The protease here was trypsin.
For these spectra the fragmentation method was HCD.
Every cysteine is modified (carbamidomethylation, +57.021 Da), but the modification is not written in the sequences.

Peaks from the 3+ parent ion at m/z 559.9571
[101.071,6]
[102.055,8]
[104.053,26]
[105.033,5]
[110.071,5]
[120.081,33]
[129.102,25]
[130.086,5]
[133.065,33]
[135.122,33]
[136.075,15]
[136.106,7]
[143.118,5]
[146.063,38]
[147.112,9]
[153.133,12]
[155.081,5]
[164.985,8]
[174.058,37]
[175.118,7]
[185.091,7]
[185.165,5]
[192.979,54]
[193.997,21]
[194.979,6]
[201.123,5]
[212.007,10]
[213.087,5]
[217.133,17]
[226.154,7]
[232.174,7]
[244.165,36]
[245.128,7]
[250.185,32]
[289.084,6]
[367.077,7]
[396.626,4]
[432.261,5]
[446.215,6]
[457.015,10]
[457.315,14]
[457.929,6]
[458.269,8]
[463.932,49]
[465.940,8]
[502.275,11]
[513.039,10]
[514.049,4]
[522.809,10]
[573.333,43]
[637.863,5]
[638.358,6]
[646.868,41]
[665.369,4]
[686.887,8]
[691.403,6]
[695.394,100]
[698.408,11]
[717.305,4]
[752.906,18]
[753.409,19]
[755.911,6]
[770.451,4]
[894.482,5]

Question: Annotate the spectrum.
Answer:
175.12  y1 +R
522.81  y8(2+)
573.33  y9(2+) +T
646.87  y10(2+) +F
695.39  y11(2+) +P
463.93  y11(3+)
752.91  y12(2+) +D
502.28  y12(3+)
174.06  b1 +[+42.0106]-M
289.08  b2 +D
770.45  y6-17
637.86  y10-18(2+)
638.36  y10-17(2+)
686.89  y11-17(2+)
146.06  a1
102.06  imm(E)
104.05  imm(M)
120.08  imm(F)
753.41  y12(2+)+i

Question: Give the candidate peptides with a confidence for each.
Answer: [+42.0106]-MDPFTEKLLERTR - 0.99